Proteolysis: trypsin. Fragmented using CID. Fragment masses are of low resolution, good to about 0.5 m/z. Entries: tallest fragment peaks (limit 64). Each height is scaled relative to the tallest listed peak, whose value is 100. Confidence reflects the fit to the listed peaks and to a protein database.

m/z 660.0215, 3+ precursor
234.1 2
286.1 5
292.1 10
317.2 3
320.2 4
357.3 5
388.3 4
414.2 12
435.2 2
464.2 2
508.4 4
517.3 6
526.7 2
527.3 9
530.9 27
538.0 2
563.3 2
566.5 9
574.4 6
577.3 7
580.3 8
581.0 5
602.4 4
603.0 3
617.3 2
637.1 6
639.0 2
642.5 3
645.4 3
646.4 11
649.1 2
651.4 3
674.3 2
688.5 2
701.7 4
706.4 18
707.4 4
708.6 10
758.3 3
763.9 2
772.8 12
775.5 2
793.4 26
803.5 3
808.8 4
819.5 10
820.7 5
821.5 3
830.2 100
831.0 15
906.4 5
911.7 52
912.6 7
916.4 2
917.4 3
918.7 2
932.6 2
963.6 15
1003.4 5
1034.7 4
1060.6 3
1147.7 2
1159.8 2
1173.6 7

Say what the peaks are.
234.1 = y2, 464.2 = y4, 577.3 = y5, 706.4 = y6, 819.5 = y7, 918.7 = y8, 538.0 = y9²⁺, 708.6 = y12²⁺, 772.8 = y13²⁺, 830.2 = y14²⁺, 911.7 = y15²⁺, 320.2 = b2, 435.2 = b3, 563.3 = b4, 775.5 = b6, 1060.6 = b8, 530.9 = b8²⁺, 1159.8 = b9, 580.3 = b9²⁺, 637.1 = b10²⁺, 645.4 = b5-NH3, 292.1 = a2, 707.4 = y6 13C, 820.7 = y7 13C

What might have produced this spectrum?
(cam)-VYDQVLERVIEITESK
Est. probability: 85%

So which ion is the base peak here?
That's y14²⁺ at m/z 830.2, in other words the last 14 residues (DQVLERVIEITESK), charge 2+.